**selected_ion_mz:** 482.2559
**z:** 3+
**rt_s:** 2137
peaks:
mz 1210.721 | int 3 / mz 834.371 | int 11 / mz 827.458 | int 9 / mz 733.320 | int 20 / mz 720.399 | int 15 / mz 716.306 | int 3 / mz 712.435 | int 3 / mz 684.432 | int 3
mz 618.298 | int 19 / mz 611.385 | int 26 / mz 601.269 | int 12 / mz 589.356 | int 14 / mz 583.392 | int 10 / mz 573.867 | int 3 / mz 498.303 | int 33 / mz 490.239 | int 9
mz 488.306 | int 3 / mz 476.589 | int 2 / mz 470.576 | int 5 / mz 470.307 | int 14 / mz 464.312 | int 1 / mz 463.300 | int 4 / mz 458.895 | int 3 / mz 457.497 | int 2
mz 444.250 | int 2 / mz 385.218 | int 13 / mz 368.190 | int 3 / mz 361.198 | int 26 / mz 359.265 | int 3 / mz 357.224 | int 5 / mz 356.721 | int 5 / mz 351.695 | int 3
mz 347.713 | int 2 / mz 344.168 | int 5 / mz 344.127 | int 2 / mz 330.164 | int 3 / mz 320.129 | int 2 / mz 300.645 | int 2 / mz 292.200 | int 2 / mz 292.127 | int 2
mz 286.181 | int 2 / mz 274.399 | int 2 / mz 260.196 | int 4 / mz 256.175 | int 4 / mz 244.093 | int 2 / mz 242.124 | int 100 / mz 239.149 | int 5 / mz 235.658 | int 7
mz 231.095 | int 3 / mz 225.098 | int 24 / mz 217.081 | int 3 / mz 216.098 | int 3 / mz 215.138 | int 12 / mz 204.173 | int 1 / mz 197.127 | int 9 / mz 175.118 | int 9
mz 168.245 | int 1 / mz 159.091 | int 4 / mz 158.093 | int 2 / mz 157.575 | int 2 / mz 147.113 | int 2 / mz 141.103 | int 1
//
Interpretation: VREILTDQEWR
Confidence in the match: 99%
Other candidates: -
Formula: C63H101N19O20
Error: -0.8 ppm
Share of listed intensity explained: 56%
Backbone bonds with an ion: 9 of 10
From protein: Chaperone DnaJ-domain superfamily protein (At5g22080, Q9C580)
Position in protein: 152-162
Identified fragments: 175.12 -> y1; 361.20 -> y2; 490.24 -> y3; 618.30 -> y4; 733.32 -> y5; 834.37 -> y6; 256.18 -> b2; 385.22 -> b3; 498.30 -> b4; 611.39 -> b5; 712.44 -> b6; 356.72 -> b6^2; 827.46 -> b7; 158.09 -> y1-NH3; 344.17 -> y2-NH3; 601.27 -> y4-NH3; 300.65 -> y4-H2O^2; 239.15 -> b2-NH3; 368.19 -> b3-NH3; 347.71 -> b6-H2O^2; 357.22 -> a3; 470.31 -> a4; 583.39 -> a5; 197.13 -> int(LT-H2O); 215.14 -> int(LT); 216.10 -> int(DQ-CO); 217.08 -> int(TD); 244.09 -> int(DQ); 330.16 -> int(LTD); 159.09 -> Imm-W

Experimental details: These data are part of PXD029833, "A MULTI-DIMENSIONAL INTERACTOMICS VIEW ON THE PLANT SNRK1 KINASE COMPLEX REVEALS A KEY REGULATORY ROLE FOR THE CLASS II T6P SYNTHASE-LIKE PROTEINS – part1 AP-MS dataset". The sample is from Arabidopsis thaliana. The digesting enzyme was trypsin.